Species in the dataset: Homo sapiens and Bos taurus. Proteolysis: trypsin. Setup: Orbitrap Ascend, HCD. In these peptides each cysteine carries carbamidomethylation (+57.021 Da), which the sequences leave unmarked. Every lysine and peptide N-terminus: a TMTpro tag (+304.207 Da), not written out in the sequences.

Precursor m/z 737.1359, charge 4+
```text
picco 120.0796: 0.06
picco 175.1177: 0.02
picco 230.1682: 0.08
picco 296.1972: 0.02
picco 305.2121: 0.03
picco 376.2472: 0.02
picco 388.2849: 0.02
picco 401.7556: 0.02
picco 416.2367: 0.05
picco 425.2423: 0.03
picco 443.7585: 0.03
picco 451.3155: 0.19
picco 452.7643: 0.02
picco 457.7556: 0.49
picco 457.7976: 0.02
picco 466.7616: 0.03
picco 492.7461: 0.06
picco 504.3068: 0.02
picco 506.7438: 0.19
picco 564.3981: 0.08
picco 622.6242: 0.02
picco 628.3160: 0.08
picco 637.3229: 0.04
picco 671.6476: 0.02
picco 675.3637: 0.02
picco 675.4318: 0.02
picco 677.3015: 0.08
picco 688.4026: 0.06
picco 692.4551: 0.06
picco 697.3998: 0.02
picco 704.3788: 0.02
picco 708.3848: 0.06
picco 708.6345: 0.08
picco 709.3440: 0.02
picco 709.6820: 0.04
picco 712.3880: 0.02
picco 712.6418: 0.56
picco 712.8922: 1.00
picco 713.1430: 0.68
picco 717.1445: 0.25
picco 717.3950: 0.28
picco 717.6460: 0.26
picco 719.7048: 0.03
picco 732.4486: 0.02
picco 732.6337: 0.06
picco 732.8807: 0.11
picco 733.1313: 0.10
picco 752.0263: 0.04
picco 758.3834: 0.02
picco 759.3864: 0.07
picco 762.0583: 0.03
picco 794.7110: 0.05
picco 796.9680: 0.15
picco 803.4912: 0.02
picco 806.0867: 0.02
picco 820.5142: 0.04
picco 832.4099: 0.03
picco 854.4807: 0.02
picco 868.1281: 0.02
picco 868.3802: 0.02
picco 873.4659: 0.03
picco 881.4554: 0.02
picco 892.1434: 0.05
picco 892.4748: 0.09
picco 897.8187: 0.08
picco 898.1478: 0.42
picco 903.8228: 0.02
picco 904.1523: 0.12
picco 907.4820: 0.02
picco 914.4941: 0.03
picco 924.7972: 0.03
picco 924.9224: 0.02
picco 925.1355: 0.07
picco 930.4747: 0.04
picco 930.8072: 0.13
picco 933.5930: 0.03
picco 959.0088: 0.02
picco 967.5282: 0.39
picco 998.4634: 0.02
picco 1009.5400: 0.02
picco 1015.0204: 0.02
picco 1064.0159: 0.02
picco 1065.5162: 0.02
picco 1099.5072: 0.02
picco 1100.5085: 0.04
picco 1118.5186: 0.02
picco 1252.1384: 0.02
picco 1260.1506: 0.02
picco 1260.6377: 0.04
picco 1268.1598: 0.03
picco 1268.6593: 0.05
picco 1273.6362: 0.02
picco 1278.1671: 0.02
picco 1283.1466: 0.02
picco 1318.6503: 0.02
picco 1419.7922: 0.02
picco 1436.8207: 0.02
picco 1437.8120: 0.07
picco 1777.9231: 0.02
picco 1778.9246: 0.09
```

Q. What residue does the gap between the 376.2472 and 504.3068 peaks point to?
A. The interval measures 128.0596 and matches glutamine (Q), residue mass 128.0586.

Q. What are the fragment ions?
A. 451.3155 (y1), 564.3981 (y2), 692.4551 (y3), 820.5142 (y4), 933.5930 (y5), 732.4486 (y9++), 796.9680 (y10++), 854.4807 (y11++), 967.5282 (y13++), 376.2472 (b1), 504.3068 (b2), 675.3637 (b4), 416.2367 (b5++), 506.7438 (b6++), 677.3015 (b9++), 622.6242 (b13+++), 671.6476 (b14+++), 709.3440 (b15+++), 752.0263 (b16+++), 794.7110 (b17+++), 832.4099 (b18+++), 675.4318 (y3-NH3), 803.4912 (y4-NH3), 959.0088 (y13-NH3++), 914.4941 (b6-H3PO4), 457.7556 (b6-H3PO4++), 628.3160 (b9-H3PO4++), 868.3802 (b12-NH3++), 924.9224 (b13-NH3++), 998.4634 (b14-NH3++), 712.6418 (precursor-H3PO4++++), 732.6337 (precursor-H2O++++), 732.8807 (precursor-NH3++++), 120.0796 (F immonium), 305.2121 (cleaved tag), 709.6820 (b15+++ isotope), 712.8922 (precursor-H3PO4++++ isotope), 713.1430 (precursor-H3PO4++++ 2nd isotope), 733.1313 (precursor-NH3++++ isotope)

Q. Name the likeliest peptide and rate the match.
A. AQNGRT[Phospho]PEDERNLFIQQIK
Assignment confidence: secure

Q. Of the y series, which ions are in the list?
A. y1, y2, y3, y4, y5, y9, y10, y11 and y13.

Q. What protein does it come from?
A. Cyclic AMP-dependent transcription factor ATF-3 (ATF3, P18847, Homo sapiens), residues 157 to 175 (not unique: other genes encoding it, 1).

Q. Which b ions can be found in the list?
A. b1, b2, b4, b5, b6, b9, b13, b14, b15, b16, b17 and b18.

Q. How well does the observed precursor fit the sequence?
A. The error is -9.2 ppm relative to the theoretical m/z of 737.1427.